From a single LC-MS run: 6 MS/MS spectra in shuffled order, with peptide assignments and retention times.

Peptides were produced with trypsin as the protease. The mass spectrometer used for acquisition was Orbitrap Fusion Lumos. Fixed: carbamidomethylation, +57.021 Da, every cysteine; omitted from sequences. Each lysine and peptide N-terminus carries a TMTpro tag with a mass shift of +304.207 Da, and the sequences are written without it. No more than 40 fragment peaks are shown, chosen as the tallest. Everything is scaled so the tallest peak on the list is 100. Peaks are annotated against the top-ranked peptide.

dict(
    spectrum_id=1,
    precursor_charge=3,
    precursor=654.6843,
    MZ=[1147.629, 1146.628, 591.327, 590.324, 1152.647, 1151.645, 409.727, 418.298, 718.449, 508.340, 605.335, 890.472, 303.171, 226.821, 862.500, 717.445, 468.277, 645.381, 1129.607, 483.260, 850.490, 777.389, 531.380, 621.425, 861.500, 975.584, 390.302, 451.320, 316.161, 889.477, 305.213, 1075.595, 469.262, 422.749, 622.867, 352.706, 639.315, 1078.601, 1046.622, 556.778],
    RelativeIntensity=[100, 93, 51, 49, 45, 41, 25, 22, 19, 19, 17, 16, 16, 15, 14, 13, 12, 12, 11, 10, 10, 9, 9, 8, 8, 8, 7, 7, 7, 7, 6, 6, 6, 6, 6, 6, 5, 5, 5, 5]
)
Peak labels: y1 +K (451.320), y2 +G (508.340), y3 +L (621.425), y6 +GGD (850.490), b1 +Y (468.277), b2 +H (605.335), b2++ (303.171), b3++ +V (352.706), b4++ +N (409.727), b5++ +F (483.260), b6++ +M[+15.9949] (556.778), tag ion (305.213)
Interpretation: YHVNFM[+15.9949]GGDLGK 99%
Further peaks fit a co-eluting peptide: LIADSGLASR/2 at m/z 653.89, with b2 (531.380), y6 (590.324), b4 (717.445), b6 (861.500), y9 (889.477)
Elution time: 59.4 minutes

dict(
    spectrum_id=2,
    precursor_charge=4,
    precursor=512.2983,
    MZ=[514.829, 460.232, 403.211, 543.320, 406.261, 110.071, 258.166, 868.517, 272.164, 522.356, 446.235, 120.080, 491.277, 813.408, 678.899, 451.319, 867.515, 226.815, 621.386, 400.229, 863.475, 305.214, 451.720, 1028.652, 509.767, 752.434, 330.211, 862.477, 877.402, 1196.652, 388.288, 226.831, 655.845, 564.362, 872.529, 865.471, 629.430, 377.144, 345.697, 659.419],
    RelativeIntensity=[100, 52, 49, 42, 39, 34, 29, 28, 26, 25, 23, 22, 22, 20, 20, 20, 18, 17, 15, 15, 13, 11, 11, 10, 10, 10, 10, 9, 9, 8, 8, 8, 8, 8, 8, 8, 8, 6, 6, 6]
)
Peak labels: y3 +PQR (400.229), y6 +PVK (1028.652), y6++ (514.829), y7++ +V (564.362), y8++ +N (621.386), y9++ +D (678.899), y10++ +F (752.434), b1 +T (406.261), b2 +H (543.320), b2++ (272.164), b3++ +F (345.697), b4++ +D (403.211), b5++ +N (460.232), b6++ +V (509.767), b5-NH3++ (451.720), internal-FDN (377.144), internal-PVK (629.430), immonium H (110.071), immonium F (120.080), tag ion (305.214)
Interpretation: THFDNVPVKPQR 99%
Elution time: 46.6 minutes

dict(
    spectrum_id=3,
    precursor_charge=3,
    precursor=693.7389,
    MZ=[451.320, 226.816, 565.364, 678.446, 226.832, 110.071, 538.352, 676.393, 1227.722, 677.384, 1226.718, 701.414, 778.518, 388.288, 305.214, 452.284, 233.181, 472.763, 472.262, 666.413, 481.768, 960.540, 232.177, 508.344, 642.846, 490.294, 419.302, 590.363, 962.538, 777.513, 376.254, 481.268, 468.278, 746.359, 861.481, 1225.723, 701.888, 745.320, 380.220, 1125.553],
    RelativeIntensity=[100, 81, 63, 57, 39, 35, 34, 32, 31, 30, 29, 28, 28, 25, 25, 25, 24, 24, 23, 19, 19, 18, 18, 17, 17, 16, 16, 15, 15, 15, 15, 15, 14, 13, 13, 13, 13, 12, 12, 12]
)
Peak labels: y1 +K (451.320), y2 +N (565.364), y3 +I (678.446), y4 +V (777.513), b1 +A (376.254), b2 +N (490.294), b4 +VS (676.393), b10-H2O++ (642.846), immonium H (110.071), tag ion (305.214)
Interpretation: ANVSTTTVSHVINK 99%
Elution time: 55.6 minutes

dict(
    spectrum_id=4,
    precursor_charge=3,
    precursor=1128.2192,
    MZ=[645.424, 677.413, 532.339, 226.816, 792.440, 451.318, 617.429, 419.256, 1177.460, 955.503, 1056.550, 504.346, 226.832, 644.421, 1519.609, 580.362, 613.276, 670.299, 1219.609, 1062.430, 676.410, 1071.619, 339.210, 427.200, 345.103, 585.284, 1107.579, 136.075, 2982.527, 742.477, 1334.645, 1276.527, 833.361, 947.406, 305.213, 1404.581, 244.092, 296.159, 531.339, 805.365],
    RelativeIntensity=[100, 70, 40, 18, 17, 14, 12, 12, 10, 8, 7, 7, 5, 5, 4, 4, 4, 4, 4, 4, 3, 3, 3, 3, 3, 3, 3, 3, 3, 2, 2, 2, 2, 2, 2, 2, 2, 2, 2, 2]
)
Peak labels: y1 +K (451.318), y2 +E (580.362), y3 +P (677.413), y3++ (339.210), y4 +D (792.440), y5 +Y (955.503), y6 +T (1056.550), y7 +Y (1219.609), y8 +D (1334.645), b1 +N (419.256), b2 +L (532.339), b3 +I (645.424), b4 +P (742.477), b7 +PTM (1071.619), a2 (504.346), a3 (617.429), internal-QD (244.092), internal-PPT (296.159), internal-NDD (345.103), internal-PPTM (427.200), internal-PPTMW (613.276), internal-PPTMWG (670.299), immonium Y (136.075), tag ion (305.213)
Interpretation: NLIPPTMWGYNDDVQDYTYDPEK 99%
Elution time: 86.2 minutes

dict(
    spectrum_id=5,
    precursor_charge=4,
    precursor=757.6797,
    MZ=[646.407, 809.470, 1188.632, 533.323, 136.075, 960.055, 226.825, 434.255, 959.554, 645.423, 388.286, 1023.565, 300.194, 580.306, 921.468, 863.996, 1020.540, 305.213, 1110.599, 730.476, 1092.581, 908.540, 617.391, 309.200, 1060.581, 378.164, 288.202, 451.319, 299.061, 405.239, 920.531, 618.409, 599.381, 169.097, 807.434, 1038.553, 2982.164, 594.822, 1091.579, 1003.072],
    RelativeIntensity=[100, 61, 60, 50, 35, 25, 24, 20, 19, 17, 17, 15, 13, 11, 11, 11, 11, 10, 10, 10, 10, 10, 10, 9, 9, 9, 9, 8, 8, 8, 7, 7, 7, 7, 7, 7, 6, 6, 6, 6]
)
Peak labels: y2 +LR (288.202), y4 +YE (580.306), y6 +NI (807.434), y7 +N (921.468), y8 +V (1020.540), y9 +A (1091.579), y10 +P (1188.632), y10++ (594.822), y14++ (959.554), y15++ +S (1003.072), y16++ +D (1060.581), b1 +E (434.255), b2 +V (533.323), b3 +I (646.407), b4 +Y (809.470), b5 +V (908.540), b6 +D (1023.565), b7 +S (1110.599), b10++ +PSK (863.996), b11++ +L (920.531), b7-H2O (1092.581), b12-H2O++ (960.055), a3 (618.409), internal-PA (169.097), internal-YVD (378.164), internal-PSK-H2O (599.381), internal-PSK (617.391), internal-PSKL (730.476), immonium Y (136.075), tag ion (305.213)
Interpretation: EVIYVDSPSKLPAVNNIYELR 99%
Elution time: 82.5 minutes

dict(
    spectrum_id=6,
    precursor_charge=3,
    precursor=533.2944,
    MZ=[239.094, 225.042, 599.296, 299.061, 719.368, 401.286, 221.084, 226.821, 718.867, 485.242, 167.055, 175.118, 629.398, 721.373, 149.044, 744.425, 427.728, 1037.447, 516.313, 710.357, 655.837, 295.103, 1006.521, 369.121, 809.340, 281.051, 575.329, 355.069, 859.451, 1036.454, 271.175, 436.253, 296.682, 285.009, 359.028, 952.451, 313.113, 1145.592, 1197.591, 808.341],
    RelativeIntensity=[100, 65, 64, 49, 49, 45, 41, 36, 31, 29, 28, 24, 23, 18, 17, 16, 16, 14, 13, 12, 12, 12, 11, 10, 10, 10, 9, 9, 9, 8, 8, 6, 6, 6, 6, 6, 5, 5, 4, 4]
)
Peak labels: y1 +R (175.118), y3 +LL (401.286), y4 +D (516.313), y5 +I (629.398), y6 +D (744.425), y7 +D (859.451), y8 +F (1006.521), b1 +M (436.253), b2++ +R (296.682), b4++ +FD (427.728), b5++ +D (485.242), b7 +ID (1197.591), b7++ (599.296), b8++ +L (655.837), y2-NH3 (271.175), y9-NH3 (1145.592), b2-NH3 (575.329), b5-NH3 (952.451)
Interpretation: MRFDDIDLLR 99%
Elution time: 77.6 minutes